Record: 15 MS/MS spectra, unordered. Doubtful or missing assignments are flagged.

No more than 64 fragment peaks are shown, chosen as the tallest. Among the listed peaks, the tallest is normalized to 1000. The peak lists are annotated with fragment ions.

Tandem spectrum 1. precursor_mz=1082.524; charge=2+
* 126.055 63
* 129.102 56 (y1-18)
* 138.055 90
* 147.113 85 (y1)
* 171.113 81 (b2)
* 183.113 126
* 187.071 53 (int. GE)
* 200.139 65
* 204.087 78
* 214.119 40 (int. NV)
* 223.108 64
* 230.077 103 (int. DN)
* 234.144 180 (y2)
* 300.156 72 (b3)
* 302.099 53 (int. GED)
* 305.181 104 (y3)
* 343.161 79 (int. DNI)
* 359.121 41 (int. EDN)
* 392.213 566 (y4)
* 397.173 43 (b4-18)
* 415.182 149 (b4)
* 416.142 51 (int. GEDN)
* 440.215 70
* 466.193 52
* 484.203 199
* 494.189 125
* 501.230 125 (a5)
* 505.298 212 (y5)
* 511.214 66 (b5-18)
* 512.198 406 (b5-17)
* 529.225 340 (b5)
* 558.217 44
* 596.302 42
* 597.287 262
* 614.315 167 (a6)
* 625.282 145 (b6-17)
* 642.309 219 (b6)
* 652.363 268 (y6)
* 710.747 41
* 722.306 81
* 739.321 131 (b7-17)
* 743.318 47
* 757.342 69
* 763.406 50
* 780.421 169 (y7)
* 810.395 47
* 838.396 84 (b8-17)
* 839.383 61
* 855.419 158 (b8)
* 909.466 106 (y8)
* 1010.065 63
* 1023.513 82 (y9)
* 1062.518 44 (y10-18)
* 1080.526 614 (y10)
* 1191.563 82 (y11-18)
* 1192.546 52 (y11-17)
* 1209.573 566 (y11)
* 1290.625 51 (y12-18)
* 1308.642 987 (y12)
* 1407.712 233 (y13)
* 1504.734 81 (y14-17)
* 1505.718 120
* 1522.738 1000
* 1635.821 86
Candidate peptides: {"LGEDNINVVEGNEQFISASK selected as M+1": "90%"}
Modifications: none | Monoisotopic mass: 2162.0491 Da | Intensity explained: 71%

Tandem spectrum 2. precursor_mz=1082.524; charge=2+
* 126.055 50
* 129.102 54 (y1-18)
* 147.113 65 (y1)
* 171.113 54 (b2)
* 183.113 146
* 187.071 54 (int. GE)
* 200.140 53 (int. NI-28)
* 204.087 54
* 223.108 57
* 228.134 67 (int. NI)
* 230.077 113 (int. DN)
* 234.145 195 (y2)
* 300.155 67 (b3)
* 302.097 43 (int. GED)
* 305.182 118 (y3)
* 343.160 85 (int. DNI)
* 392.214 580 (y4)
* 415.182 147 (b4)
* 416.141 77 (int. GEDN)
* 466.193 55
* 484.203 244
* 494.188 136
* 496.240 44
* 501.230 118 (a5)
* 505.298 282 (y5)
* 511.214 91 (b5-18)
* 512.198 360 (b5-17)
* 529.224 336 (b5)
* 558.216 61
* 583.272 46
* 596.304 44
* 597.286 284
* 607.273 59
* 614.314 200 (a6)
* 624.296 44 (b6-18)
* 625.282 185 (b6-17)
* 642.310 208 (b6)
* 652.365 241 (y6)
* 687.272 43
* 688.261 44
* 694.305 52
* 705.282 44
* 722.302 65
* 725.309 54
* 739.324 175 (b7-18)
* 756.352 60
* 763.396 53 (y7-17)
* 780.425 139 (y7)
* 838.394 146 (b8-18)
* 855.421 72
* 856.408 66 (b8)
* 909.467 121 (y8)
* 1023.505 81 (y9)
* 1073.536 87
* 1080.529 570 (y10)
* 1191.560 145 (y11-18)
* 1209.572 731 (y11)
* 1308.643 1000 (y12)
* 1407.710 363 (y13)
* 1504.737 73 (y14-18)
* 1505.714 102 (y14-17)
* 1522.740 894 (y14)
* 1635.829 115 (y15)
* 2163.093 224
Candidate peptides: {"LGEDNIN[+0.9840]VVEGNEQFISASK": "90%"}
Modifications: deamidation on N7 | Monoisotopic mass: 2163.0332 Da | Intensity explained: 81% | Protein: Serine protease 1 (PRSS1, P00760)

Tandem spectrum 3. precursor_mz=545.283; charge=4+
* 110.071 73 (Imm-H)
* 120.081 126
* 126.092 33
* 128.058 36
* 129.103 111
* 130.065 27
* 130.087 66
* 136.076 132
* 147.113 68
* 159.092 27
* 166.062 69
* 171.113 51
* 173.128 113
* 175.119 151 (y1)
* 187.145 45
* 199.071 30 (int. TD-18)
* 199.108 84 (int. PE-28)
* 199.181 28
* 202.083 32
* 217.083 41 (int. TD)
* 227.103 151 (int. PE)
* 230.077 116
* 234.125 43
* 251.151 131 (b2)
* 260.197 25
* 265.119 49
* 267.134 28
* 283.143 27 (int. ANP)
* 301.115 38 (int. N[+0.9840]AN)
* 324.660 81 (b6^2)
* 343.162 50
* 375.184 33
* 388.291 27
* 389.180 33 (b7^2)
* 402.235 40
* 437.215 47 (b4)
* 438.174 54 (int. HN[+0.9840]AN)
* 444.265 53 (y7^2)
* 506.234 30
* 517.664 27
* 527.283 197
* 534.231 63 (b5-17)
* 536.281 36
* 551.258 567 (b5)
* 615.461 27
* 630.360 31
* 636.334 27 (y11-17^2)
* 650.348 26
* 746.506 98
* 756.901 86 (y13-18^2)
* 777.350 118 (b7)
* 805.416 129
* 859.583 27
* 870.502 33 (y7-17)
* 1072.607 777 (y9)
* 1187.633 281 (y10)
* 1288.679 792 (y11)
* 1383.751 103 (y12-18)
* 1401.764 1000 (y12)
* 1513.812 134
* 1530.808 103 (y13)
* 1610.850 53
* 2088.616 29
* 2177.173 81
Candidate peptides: {"IHN[+0.9840]ANPELTDGQIQAMLRR": "95%"}
Modifications: deamidation on N3 | Monoisotopic mass: 2177.1011 Da | Intensity explained: 68% | Protein: Acetyl-CoA carboxylase 1 (ACACA, Q13085)

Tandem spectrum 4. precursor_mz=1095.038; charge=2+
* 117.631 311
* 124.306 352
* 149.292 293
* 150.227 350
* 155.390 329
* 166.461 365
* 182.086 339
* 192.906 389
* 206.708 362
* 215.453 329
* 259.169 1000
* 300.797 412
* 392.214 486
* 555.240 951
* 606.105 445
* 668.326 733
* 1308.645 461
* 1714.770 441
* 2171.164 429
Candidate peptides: {"EKGPDPLQYM[+15.9949]RADQAAGGLR": "20%", "EKGP[+15.9949]DPLQYMRADQAAGGLR": "10%", "EKGPDP[+15.9949]LQYMRADQAAGGLR": "10%"}
The peaks do not settle the modification site.

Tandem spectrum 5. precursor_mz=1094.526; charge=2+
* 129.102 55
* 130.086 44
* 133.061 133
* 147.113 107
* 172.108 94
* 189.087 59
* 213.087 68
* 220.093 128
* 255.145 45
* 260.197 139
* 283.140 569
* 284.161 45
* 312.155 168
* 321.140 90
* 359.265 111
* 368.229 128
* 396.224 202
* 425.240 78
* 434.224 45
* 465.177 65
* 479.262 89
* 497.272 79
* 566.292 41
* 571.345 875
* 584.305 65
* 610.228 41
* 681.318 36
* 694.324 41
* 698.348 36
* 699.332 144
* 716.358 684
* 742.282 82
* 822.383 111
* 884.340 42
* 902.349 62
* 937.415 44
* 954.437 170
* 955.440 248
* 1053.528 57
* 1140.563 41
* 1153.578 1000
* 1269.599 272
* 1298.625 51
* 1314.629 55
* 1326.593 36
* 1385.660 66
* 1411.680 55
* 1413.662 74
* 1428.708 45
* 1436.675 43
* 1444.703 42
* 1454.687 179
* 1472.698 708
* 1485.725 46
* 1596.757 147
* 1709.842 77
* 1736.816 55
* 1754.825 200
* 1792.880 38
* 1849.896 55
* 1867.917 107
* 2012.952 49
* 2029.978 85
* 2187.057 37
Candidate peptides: no reliable match

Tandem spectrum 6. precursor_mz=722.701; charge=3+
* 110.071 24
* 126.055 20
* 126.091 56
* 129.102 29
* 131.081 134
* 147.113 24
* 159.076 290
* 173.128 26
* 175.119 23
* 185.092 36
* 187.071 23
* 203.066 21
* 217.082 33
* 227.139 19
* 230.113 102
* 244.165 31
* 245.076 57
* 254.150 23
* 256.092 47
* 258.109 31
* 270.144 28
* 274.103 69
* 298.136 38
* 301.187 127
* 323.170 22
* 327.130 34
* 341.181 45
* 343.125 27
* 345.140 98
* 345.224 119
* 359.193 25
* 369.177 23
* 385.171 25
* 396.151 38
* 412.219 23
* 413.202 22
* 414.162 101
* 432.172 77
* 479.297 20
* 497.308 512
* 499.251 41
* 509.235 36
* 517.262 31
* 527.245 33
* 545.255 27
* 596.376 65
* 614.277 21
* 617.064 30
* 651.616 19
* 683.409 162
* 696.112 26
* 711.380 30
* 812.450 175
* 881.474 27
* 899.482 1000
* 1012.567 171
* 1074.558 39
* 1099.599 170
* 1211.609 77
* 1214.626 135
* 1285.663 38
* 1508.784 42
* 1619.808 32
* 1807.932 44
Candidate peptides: unidentified

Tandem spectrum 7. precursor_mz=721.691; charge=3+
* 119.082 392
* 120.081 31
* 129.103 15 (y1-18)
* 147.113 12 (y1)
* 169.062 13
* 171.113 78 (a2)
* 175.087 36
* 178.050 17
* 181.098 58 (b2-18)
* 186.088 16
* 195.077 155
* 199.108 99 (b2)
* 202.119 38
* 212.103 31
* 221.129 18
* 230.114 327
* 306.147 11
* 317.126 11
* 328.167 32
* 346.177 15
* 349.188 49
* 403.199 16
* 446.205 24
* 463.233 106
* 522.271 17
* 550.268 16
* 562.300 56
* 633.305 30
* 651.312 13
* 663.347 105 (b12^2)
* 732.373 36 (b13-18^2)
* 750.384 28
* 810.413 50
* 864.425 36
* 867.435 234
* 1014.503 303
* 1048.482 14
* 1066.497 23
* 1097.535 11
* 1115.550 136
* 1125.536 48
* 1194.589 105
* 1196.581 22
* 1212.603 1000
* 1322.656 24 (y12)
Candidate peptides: {"TPTMKPSPSQNRRSSDTGSK selected as M+1": "45%", "TPTMKPSPSQN[+0.9840]RRSSDTGSK": "5%"}
The extra dalton could be deamidation or an isotope peak.

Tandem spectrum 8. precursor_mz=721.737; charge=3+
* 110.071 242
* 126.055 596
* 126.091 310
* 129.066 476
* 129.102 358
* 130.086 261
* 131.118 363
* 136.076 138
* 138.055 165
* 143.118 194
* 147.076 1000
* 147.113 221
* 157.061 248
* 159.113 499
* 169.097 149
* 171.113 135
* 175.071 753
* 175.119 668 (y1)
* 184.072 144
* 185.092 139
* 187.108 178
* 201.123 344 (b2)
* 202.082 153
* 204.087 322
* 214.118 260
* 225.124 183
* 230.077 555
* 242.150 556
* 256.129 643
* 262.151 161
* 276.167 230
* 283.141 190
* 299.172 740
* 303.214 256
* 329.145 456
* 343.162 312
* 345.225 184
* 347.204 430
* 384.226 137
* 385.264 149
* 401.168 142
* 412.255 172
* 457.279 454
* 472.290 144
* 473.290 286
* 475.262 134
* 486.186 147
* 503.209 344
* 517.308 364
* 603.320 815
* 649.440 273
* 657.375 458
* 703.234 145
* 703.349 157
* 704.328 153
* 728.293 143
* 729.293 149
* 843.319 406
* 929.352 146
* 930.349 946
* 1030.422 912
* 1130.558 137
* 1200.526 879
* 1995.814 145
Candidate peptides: {"LSTASVTGRSPGGPVAGPRAAPR selected as M+1": "60%"}

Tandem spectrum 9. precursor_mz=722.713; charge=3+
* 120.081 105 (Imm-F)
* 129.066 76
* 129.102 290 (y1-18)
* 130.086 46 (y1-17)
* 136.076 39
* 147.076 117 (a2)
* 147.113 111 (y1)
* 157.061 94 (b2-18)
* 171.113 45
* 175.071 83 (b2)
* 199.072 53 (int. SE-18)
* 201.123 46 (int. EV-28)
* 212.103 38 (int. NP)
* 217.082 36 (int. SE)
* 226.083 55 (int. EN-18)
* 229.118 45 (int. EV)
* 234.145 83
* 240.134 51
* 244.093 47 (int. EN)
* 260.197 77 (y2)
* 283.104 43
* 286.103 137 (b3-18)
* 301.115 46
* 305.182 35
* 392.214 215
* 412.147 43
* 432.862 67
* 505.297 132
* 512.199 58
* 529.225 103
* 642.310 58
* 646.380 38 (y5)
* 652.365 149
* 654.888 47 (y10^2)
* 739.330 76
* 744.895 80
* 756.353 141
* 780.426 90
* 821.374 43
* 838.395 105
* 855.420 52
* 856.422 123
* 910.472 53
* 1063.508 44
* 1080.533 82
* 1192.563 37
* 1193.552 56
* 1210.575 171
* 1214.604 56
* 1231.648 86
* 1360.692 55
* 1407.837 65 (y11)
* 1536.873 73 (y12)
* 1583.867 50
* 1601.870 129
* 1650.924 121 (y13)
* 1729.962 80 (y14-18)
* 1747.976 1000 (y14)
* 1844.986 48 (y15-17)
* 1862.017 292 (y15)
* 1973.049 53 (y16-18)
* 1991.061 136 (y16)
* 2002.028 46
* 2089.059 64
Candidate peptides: {"SSENPNEVFRFLVEEKIK selected as M+1": "95%"}
Modifications: none | Monoisotopic mass: 2164.1164 Da | Intensity explained: 54% | Protein: Ubiquitin carboxyl-terminal hydrolase 5 (USP5, P45974)

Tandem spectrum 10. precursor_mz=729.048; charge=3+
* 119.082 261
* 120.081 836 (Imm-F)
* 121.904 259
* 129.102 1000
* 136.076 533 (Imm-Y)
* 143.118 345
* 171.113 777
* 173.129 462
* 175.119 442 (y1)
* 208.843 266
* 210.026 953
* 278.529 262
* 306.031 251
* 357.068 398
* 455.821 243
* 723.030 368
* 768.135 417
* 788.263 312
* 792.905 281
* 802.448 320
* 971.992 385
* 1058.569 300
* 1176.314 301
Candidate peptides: {"KM[+15.9949]KPLDGSALYTGSALDFVR": "35%"}

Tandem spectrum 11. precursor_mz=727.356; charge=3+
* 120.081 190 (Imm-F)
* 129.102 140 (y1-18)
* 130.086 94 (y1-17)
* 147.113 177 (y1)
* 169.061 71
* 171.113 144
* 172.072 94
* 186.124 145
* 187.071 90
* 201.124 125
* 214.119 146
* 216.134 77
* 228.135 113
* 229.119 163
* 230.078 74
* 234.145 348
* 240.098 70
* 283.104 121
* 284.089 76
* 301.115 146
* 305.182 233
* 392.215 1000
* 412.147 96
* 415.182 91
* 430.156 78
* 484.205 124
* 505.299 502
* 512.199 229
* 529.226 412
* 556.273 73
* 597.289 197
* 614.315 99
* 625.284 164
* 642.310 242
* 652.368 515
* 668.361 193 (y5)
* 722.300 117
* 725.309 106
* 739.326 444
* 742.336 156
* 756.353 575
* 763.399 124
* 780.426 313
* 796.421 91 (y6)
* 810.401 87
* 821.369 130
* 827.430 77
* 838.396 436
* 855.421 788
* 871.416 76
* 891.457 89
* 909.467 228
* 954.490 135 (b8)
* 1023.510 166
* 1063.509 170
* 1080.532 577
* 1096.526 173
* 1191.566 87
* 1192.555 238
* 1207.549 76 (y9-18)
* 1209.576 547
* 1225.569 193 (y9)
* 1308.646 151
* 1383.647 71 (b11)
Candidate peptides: {"ELLEVNQQWDQQFRSMK selected as M+1": "30%"}

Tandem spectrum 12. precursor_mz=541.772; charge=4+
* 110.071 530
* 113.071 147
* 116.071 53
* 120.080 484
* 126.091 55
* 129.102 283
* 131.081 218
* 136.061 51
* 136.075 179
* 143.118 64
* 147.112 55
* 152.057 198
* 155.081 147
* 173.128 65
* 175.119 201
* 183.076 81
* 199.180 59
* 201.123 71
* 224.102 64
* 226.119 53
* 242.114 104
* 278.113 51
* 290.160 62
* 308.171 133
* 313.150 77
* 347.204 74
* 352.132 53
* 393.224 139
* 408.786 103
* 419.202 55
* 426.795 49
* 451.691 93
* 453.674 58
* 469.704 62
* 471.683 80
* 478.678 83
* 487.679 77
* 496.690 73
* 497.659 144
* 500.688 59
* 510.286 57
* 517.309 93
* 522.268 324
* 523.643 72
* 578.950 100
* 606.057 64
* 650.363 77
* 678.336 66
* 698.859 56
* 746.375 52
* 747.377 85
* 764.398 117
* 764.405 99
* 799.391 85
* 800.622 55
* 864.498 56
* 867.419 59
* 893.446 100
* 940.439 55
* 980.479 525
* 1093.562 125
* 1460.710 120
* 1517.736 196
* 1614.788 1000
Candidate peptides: no reliable match

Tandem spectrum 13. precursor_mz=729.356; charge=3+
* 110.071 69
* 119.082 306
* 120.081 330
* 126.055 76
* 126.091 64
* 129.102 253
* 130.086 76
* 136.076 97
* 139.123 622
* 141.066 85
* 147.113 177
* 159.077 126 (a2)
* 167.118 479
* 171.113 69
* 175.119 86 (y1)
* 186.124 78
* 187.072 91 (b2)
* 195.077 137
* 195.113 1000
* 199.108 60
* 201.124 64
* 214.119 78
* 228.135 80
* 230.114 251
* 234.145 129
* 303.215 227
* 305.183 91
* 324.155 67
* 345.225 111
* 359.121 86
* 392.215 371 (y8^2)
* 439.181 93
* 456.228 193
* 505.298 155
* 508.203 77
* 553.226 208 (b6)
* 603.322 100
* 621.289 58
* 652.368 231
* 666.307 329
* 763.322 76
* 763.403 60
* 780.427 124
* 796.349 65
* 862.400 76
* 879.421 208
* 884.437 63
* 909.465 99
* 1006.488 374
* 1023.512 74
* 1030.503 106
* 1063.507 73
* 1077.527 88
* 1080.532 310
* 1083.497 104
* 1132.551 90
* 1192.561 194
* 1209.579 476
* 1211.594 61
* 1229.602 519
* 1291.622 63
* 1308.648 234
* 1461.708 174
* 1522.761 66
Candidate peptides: {"GEPGPDGPPGRTGPMGARGPP[+15.9949]GR": "25%", "GEPGPDGPP[+15.9949]GRTGPMGARGPPGR": "5%", "IPASQHTQNWSATWTKDSK": "5%", "GEPGPDGPPGRTGPM[+15.9949]GARGPPGR": "5%"}

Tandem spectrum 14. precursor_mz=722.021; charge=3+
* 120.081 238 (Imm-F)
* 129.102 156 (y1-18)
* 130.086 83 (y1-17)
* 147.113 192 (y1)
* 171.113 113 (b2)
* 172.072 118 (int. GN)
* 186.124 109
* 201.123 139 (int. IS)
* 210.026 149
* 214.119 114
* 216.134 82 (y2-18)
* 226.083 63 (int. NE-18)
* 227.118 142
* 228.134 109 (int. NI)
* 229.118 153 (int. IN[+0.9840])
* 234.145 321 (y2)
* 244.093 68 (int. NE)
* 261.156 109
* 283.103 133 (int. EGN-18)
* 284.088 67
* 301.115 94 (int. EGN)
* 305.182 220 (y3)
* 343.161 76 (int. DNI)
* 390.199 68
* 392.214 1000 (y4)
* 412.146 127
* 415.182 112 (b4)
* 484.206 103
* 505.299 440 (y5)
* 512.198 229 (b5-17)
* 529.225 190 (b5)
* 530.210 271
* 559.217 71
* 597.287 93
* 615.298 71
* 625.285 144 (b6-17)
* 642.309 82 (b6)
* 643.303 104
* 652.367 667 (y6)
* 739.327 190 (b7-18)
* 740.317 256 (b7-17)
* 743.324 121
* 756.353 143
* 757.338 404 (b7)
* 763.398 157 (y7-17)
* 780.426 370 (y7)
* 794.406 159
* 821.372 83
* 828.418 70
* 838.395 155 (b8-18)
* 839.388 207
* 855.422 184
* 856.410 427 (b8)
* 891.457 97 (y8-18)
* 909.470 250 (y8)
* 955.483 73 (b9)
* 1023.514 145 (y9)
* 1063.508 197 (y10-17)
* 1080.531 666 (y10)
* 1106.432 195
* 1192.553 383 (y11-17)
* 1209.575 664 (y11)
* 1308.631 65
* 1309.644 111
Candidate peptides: {"LGEDNIN[+0.9840]VVEGNEQFISASK": "70%", "LGEDN[+0.9840]INVVEGNEQFISASK": "15%", "LGEDNINVVEGNEQFISASK selected as M+1": "5%"}
Protein: Serine protease 1 (PRSS1, P00760)

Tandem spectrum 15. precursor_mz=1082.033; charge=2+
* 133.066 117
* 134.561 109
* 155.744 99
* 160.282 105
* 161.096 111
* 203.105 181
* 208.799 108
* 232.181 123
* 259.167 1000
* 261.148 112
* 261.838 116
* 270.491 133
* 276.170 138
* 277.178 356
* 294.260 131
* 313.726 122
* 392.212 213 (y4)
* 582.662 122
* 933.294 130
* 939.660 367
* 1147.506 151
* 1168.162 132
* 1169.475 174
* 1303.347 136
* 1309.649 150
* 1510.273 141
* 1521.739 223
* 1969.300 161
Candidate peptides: {"TPTMKPSPSQNRRSSDTGSK selected as M+1": "40%", "LGEDNINVVEGNEQFISASK": "15%", "TPTMKPSPSQN[+0.9840]RRSSDTGSK": "15%"}

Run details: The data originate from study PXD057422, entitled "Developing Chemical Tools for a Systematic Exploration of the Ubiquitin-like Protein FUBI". Source organism: Homo sapiens. Digestion protease: trypsin. Measured on Orbitrap Exploris 480. Fragment m/z values are singly charged equivalents where a charge could be assigned, and as recorded otherwise.